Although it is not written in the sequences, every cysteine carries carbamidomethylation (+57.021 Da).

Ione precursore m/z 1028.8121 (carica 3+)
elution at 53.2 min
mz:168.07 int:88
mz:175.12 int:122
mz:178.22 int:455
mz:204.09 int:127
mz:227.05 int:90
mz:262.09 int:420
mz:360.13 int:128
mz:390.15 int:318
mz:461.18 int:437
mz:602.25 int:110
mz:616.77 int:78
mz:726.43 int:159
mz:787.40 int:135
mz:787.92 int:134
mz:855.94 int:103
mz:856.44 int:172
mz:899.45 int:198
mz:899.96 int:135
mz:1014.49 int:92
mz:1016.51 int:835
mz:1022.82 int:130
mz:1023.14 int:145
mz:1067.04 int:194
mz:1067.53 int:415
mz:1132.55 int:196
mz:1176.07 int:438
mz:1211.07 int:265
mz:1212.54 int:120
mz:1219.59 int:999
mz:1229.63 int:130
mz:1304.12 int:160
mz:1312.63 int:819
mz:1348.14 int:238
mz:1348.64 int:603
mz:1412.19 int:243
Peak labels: 175.12 y1, 726.43 y7, 1229.63 y11, 787.40 y14^2+, 855.94 y15^2+, 899.45 y16^2+, 1016.51 y18^2+, 1067.04 y19^2+, 1176.07 y21^2+, 1219.59 y22^2+, 1312.63 y23^2+, 1348.14 y24^2+, 1412.19 y25^2+, 262.09 b2, 390.15 b3, 461.18 b4, 1211.07 y22-17^2+, 1304.12 y23-17^2+, 1022.82 prec-18^3+, 1023.14 prec-17^3+, 360.13 int. CQA, 1067.53 y19^2+ 13C, 1348.64 y24^2+ 13C
Suggested sequence: TCQAWSSMTPHSHSRTPENYPNGGLIR, probability 99%
Error: +1.8 ppm | Share of listed intensity explained: 81% | Cleavages seen: 13 of 26 | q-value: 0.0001 | Precursor neutral mass: 3083.414 Da

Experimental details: The sample derives from Macaca mulatta. Recorded for this sample: material: depleted plasma; health: cortical injury of primary motor cortex; time: 14 days after injury (before second infusion). Digestion was done with trypsin. Note that the data were acquired on Orbitrap Fusion Lumos with HCD fragmentation.